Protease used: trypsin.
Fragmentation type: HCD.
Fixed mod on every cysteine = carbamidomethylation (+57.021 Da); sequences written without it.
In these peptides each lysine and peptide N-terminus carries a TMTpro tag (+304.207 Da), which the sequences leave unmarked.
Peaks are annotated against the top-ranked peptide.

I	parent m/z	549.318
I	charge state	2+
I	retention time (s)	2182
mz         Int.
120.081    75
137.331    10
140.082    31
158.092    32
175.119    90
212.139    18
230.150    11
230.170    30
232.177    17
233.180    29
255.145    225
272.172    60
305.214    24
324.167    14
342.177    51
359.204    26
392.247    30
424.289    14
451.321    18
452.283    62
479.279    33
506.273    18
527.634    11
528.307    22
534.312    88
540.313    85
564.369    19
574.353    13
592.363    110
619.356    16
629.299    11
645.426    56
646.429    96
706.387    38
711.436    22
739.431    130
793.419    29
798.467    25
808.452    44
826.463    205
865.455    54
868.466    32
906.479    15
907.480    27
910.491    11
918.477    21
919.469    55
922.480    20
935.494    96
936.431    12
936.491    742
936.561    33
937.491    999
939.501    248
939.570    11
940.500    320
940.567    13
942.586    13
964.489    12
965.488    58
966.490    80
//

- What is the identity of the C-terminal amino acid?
  It is arginine (R).

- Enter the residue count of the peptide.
  The peptide has 7 residues.

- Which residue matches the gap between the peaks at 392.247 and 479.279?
  Gap 87.032: serine (S), residue mass 87.032.

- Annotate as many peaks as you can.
  y1 +R at 175.119 | y2 +P at 272.172 | y3 +S at 359.204 | y4 +F at 506.273 | y5 +L at 619.356 | y6 +S at 706.387 | b1 +S at 392.247 | b2 +S at 479.279 | b3 +L at 592.363 | b4 +F at 739.431 | b5 +S at 826.463 | y1-NH3 at 158.092 | y2-NH3 at 255.145 | y3-NH3 at 342.177 | b3-H2O at 574.353 | b5-H2O at 808.452 | a3 at 564.369 | a4 at 711.436 | a5 at 798.467 | p-H2O^2 at 540.313 | imm. F at 120.081 | whole tag at 305.214

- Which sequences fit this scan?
  SSLFSPR (99%)